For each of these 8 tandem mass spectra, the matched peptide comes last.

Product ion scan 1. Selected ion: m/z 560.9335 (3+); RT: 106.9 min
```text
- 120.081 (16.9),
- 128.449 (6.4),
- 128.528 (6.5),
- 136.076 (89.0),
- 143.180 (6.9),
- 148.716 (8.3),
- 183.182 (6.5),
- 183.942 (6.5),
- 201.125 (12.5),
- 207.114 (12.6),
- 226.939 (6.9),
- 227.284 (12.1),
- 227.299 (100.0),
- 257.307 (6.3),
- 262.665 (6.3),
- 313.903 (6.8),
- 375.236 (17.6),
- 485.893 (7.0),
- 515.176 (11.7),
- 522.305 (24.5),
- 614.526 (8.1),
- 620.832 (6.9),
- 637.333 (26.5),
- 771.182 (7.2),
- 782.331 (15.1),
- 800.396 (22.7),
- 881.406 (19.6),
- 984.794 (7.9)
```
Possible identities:
- DLC[Methylthio]HPIGVYDFISR: 90%
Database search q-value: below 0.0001
Labelled peaks: immonium F 120.081, immonium Y 136.076, a2 201.125, y3 375.236, b4 515.176, y4 522.305, y5 637.333, b7 782.331, y6 800.396, b8 881.406

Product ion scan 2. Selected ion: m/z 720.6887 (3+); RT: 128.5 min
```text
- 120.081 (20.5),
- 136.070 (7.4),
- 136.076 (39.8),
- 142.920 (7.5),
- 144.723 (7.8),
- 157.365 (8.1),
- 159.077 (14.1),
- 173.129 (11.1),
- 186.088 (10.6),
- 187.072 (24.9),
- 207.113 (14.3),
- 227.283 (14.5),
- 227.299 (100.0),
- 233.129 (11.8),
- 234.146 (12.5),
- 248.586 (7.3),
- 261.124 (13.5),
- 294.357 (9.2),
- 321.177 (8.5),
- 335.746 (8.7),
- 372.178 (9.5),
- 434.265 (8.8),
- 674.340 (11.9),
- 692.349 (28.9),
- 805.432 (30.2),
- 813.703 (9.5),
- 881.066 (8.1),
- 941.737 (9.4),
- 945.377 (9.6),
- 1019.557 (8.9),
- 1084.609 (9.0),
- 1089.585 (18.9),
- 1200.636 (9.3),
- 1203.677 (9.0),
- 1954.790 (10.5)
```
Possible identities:
- GESFYNPYIANVIEELSSK: 90%
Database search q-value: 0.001
Labelled peaks: immonium F 120.081, immonium Y 136.076, a2 159.077, AN internal 186.088, b2 187.072, PY-CO internal 233.129, y2 234.146, PY internal 261.124, y3 321.177, IEE internal 372.178, y4 434.265, y6-H2O 674.340, y6 692.349, y7 805.432, y10 1089.585

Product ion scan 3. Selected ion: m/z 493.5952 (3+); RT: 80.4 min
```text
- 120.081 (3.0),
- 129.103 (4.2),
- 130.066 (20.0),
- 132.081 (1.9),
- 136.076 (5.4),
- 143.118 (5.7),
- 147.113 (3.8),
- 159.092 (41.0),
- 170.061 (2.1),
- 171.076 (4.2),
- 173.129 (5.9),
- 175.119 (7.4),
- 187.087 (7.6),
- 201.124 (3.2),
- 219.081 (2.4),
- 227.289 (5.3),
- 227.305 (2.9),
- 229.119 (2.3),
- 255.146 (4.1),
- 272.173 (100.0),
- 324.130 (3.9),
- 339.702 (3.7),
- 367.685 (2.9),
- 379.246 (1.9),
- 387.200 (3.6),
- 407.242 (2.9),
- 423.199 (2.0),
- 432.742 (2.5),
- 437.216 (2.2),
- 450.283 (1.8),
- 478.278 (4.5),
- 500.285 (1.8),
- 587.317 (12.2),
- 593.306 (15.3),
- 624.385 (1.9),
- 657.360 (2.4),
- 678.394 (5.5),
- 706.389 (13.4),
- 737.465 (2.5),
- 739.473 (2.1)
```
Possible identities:
- GIVHADLWSLDPR: 99%
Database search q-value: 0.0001
Labelled peaks: a2 143.118, immonium W 159.092, SL-CO internal 173.129, y1 175.119, SL internal 201.124, DL internal 229.119, y2-NH3 255.146, y2 272.173, HAD internal 324.130, a4 379.246, y3 387.200, b4 407.242, VHAD internal 423.199, HADL internal 437.216, a5 450.283, b5 478.278, y4 500.285, y5 587.317, b6 593.306, a7 678.394, b7 706.389

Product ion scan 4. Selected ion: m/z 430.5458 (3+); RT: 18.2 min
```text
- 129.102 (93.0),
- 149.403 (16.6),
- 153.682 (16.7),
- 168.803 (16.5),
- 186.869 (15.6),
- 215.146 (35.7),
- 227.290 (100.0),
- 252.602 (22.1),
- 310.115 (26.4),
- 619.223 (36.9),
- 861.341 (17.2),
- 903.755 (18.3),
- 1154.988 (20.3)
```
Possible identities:
- DHNHDLEPGKK: 90%
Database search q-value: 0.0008
Labelled peaks: y1-H2O 129.102, y4²⁺ 215.146, b4²⁺ 252.602, b5²⁺ 310.115, b5 619.223, b7 861.341

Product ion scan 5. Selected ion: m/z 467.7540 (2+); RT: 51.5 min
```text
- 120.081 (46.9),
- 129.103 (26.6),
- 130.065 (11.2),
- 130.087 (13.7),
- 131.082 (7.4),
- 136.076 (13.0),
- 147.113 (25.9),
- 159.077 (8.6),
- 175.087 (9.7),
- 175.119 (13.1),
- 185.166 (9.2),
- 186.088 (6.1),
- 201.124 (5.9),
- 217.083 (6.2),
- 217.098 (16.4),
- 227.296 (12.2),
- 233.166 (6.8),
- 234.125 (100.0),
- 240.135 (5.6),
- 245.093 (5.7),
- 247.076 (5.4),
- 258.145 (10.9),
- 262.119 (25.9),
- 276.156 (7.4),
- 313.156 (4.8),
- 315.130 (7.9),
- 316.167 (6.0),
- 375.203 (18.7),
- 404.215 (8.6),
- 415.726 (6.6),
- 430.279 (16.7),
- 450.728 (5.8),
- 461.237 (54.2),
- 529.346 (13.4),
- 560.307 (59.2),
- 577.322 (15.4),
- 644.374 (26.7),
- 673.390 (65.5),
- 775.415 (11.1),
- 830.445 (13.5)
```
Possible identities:
- NFLVGGAEK: 99%
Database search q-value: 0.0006; Protein's organism: Arabidopsis thaliana
Labelled peaks: immonium F 120.081, y1-H2O 129.103, y1-NH3 130.087, y1 147.113, GGA internal 186.088, a2 234.125, b2-NH3 245.093, y2-H2O 258.145, b2 262.119, y2 276.156, GGAE internal 315.130, b3 375.203, y4 404.215, y5 461.237, y6 560.307, y7 673.390

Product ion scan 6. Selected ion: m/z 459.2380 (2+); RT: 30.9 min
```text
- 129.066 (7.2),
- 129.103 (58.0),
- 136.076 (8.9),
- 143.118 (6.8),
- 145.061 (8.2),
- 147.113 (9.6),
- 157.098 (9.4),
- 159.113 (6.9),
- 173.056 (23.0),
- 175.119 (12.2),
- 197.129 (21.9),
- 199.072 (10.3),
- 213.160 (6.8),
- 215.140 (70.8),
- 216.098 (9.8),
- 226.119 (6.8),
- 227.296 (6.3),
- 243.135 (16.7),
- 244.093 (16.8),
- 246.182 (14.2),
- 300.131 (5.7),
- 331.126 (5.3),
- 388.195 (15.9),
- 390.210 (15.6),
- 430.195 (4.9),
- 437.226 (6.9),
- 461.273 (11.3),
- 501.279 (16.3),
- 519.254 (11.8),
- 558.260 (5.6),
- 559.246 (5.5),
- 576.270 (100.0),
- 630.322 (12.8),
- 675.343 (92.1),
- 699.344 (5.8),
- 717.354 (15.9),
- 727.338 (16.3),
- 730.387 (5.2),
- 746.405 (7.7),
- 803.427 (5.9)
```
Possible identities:
- EIVGENTR: 99%
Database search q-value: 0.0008
Labelled peaks: VG-CO internal 129.103, VG internal 157.098, y1 175.119, IV internal 213.160, a2 215.140, NT internal 216.098, b2 243.135, EN internal 244.093, y3 390.210, y4 519.254, y5-H2O 558.260, y5-NH3 559.246, y5 576.270, y6 675.343

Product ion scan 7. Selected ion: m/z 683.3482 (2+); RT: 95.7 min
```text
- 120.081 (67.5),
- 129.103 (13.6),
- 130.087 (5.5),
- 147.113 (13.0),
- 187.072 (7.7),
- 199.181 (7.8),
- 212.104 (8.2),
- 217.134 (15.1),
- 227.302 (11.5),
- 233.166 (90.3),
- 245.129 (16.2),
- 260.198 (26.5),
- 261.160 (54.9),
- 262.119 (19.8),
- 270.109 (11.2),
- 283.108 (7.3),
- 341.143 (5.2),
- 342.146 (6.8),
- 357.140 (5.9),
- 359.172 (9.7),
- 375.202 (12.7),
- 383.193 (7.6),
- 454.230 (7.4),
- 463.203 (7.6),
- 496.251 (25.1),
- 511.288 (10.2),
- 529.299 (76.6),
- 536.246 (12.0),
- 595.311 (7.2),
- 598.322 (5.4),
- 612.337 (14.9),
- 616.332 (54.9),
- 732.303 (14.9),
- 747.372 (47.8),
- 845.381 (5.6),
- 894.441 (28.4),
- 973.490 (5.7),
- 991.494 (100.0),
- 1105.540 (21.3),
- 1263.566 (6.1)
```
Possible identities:
- LFNPFMSPGDLK: 99%
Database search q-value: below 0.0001
Labelled peaks: immonium F 120.081, y1-H2O 129.103, y1-NH3 130.087, y1 147.113, NP internal 212.104, PF-CO internal 217.134, a2 233.166, PF internal 245.129, y2 260.198, b2 261.160, FN internal 262.119, PGD internal 270.109, SPGD internal 357.140, FNP internal 359.172, b3 375.202, PGDL internal 383.193, PFMS internal 463.203, y9²⁺ 496.251, y5-H2O 511.288, y5 529.299, y6-H2O 598.322, y6 616.332, y7 747.372, y8 894.441, y9-H2O 973.490, y9 991.494, y10 1105.540

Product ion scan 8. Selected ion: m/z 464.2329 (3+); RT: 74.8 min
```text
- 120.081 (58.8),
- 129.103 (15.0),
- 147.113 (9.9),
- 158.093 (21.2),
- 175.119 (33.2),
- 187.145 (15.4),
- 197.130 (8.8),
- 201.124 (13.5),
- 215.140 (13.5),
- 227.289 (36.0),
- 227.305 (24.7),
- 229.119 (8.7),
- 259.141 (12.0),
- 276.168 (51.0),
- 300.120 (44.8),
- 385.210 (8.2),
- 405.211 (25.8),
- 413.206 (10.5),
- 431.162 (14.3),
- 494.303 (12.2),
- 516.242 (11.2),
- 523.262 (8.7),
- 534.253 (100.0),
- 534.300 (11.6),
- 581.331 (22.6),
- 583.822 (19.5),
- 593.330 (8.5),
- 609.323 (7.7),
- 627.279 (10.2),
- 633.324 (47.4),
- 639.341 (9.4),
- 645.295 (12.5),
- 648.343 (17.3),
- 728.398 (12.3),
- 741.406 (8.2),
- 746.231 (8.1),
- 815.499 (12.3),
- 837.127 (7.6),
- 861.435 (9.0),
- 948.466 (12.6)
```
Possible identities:
- LTMPSDIVEETR: 99%
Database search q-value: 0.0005
Labelled peaks: y1-NH3 158.093, y1 175.119, a2 187.145, b2-H2O 197.130, DI-CO internal 201.124, b2 215.140, DI internal 229.119, y2-NH3 259.141, y2 276.168, PSD internal 300.120, y3 405.211, PSDI internal 413.206, MPSD internal 431.162, y4-H2O 516.242, y9²⁺ 523.262, y4 534.253, b6-H2O 627.279, y5 633.324, b6 645.295, y6-H2O 728.398, y7 861.435, y8 948.466

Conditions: Organism: Arabidopsis thaliana. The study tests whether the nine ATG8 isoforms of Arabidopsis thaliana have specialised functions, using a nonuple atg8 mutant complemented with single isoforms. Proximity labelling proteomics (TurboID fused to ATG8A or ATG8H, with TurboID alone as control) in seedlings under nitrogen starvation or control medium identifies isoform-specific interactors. Sample conditions: strain: Col-0; material: seedlings, 7-day-old; extract: streptavidin pull-down of biotinylated proteins, on-bead trypsin digest. The enzyme used for digestion was trypsin. These are HCD spectra acquired on Orbitrap Exploris 480.